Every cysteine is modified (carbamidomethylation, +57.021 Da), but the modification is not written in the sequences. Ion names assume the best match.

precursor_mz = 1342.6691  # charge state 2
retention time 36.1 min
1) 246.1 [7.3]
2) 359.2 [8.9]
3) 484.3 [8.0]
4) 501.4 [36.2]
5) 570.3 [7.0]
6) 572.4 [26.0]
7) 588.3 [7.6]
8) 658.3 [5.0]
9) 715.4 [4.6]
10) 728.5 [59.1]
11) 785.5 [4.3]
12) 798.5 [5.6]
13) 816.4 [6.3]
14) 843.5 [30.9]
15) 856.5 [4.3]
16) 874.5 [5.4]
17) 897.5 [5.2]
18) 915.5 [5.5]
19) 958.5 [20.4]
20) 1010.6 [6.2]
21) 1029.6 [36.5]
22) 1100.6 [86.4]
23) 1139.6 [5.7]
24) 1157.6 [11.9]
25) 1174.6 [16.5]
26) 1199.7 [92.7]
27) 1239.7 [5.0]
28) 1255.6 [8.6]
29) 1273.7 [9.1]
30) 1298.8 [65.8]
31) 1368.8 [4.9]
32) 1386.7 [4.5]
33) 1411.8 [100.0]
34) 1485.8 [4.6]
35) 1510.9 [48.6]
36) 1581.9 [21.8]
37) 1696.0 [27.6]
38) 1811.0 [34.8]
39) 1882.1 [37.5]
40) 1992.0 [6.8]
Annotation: 246.1 [b2+], 359.2 [b3+], 484.3 [y4-NH3+], 501.4 [y4+], 570.3 [b6-H2O+], 572.4 [y5+], 588.3 [b6+], 658.3 [b7-NH3+], 728.5 [y7+], 785.5 [b8-H2O+], 843.5 [y8+], 856.5 [b9-H2O+], 874.5 [b9+], 958.5 [y9+], 1029.6 [y10+], 1100.6 [y11+], 1157.6 [b12-NH3+], 1174.6 [b12+], 1199.7 [y12+], 1255.6 [b13-H2O+], 1273.7 [b13+], 1298.8 [y13+], 1368.8 [b14-H2O+], 1386.7 [b14+], 1411.8 [y14+], 1485.8 [b15+], 1510.9 [y15+], 1581.9 [y16+], 1696.0 [y17+], 1811.0 [y18+], 1882.1 [y19+], 1992.0 [y20-H2O+]
ID: NMITGASQADNAVLVVAADDGVAPQTR
Match confidence: 99%
Chemical formula: C111H186N34O41S
Calculated mass: 2683.3235 Da
Share of listed intensity explained: 95%
Bond coverage: 18 of 26
Measured neutral mass: 2683.324 Da
Stretches of unproven order: N1-M2, T4-A6, S7-Q8, G21-V22, P24-R27

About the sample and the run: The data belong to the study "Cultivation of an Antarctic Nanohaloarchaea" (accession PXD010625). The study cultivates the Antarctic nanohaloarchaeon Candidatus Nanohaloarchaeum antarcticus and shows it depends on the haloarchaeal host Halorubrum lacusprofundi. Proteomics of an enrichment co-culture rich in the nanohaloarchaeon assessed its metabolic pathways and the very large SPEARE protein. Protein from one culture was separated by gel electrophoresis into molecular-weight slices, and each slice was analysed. Recorded for this sample: run type: fraction series; organism: Candidatus Nanohaloarchaeum antarcticus with Halorubrum lacusprofundi (enrichment co-culture); material: cells (whole cell protein extract); extract: SDS-PAGE gel slice, in-gel trypsin digest; fraction: gel slice 52-95 kDa. The digest was prepared with trypsin. The instrument was Orbitrap Fusion Lumos. Expect fragment mass errors of up to 0.5 m/z.